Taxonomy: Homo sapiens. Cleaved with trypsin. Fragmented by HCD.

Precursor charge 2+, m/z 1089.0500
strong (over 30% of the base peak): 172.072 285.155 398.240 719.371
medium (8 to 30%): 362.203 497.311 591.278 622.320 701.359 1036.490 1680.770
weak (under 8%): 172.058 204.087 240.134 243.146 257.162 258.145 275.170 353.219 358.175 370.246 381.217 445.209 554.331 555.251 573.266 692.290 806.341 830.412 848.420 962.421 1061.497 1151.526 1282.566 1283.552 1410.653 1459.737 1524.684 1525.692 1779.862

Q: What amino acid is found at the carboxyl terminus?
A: That is lysine (K).

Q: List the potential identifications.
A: [+43.0058]-QLIVGVNKMDSTEPPYSQK (very high)

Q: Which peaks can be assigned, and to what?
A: b1 at 172.072, int(NK) at 243.146, a2 at 257.162, y2-NH3 at 258.145, y2 at 275.170, b2 at 285.155, int(PPY) at 358.175, y3 at 362.203, a3 at 370.246, b3-NH3 at 381.217, b3 at 398.240, int(PPYS) at 445.209, b4 at 497.311, b5 at 554.331, int(PPYSQ) at 573.266, y5 at 622.320, y6-H2O at 701.359, y6 at 719.371, y7-H2O at 830.412, y7 at 848.420, y9 at 1036.490, y10 at 1151.526, y11 at 1282.566, y12 at 1410.653, y13 at 1524.684, y13 M+1 at 1525.692, y15 at 1680.770, y16 at 1779.862

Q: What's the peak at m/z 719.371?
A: The ion y6 accounts for m/z 719.371: the last 6 residues (PPYSQK), charge 1+.

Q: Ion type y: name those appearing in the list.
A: y2, y3, y5, y6, y7, y9, y10, y11, y12, y13, y15 and y16.

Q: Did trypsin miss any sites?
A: 1 missed, following K8.